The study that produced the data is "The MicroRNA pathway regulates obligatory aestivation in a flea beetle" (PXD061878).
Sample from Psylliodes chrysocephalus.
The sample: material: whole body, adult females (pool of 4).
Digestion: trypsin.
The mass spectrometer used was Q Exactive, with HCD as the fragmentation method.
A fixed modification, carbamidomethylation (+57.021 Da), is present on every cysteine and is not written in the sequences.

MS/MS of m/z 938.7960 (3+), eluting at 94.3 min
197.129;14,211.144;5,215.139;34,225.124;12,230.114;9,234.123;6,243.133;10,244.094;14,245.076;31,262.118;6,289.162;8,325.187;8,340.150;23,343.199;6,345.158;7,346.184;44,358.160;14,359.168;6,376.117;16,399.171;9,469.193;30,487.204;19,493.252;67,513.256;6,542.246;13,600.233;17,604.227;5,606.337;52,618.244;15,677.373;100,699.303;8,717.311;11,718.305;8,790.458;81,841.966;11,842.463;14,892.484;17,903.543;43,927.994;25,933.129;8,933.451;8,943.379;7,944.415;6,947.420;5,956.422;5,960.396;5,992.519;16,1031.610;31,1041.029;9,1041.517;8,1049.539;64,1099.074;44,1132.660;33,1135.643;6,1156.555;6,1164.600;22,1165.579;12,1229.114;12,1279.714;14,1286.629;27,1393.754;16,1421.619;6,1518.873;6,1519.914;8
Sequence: no confident match